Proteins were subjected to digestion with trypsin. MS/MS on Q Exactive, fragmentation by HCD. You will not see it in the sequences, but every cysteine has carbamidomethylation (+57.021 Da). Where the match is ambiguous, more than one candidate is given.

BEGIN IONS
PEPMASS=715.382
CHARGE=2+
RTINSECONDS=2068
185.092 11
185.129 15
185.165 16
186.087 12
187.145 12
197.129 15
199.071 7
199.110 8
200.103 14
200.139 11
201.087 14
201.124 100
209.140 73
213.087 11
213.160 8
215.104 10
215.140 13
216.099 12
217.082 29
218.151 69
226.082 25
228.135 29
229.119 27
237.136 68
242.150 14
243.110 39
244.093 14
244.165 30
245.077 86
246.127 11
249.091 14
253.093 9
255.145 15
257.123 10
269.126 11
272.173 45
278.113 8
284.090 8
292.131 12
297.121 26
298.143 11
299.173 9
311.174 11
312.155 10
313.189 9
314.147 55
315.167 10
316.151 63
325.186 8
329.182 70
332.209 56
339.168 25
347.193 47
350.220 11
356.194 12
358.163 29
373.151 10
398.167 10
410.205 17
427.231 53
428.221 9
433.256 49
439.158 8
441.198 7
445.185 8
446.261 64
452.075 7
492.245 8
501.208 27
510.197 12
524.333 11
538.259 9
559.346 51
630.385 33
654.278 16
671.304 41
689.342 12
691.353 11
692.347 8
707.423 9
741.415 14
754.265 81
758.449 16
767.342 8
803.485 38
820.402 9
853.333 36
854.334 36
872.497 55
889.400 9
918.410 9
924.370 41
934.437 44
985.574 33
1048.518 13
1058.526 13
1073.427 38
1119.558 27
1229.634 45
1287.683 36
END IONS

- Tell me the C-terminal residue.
  Lysine, i.e. K.

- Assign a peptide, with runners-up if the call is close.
  TVDELNQALVEAK
ID confidence: almost certain

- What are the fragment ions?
  200.139 -> y2-H2O, 201.124 -> b2, 218.151 -> y2, 298.143 -> b3-H2O, 313.189 -> QAL internal, 314.147 -> NQA internal, 316.151 -> b3, 329.182 -> y3-H2O, 347.193 -> y3, 356.194 -> LNQ internal, 358.163 -> DEL internal, 427.231 -> LNQA internal, 445.185 -> b4, 446.261 -> y4, 559.346 -> y5, 630.385 -> y6, 741.415 -> y7-NH3, 758.449 -> y7, 872.497 -> y8, 985.574 -> y9, 1229.634 -> y11
Likely also present: HDGEAEDVAVALNEQYQPR, 3+, precursor 714.34. Ions: 253.093 -> b2, 272.173 -> y2, 439.158 -> b4, 510.197 -> b5, 691.353 -> y5, 754.265 -> b7, 820.402 -> y6, 853.333 -> b8, 924.370 -> b9, 934.437 -> y7